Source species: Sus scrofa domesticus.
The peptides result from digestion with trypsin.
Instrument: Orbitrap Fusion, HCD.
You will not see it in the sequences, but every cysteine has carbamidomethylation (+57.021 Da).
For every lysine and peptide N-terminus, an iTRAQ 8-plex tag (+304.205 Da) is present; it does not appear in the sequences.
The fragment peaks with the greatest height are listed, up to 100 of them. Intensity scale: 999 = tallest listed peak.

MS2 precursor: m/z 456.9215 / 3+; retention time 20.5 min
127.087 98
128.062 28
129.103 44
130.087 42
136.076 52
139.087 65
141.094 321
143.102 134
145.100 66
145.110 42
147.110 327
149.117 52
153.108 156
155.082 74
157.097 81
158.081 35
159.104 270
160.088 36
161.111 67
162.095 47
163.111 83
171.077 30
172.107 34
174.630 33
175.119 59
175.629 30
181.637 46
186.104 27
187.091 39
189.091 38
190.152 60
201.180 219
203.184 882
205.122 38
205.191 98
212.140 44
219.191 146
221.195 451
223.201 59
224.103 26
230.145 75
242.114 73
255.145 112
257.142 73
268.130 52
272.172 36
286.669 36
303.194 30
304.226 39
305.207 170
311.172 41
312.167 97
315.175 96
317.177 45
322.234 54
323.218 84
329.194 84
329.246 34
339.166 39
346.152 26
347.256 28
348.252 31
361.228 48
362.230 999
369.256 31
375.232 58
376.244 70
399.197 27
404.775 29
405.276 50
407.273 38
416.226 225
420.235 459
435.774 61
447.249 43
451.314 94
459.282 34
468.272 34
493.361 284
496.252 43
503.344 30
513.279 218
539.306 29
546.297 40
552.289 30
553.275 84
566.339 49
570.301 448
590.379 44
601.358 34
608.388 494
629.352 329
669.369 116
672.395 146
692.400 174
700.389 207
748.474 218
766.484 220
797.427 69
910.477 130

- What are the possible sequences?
  GPP(+15.99)GAVGPSGPR (90%)

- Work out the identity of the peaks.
  175.119  y1
242.114  int. P(+15.99)GA
255.145  y2-NH3
257.142  y5++
268.130  int. PP(+15.99)G
272.172  y2
312.167  y3-NH3
329.194  y3
339.166  int. PP(+15.99)GA
399.197  y4-NH3
416.226  y4
496.252  y5-NH3
513.279  y5
552.289  y6-H2O
553.275  y6-NH3
570.301  y6
601.358  a4
629.352  b4
669.369  y7
672.395  a5
700.389  b5
797.427  y9
910.477  y10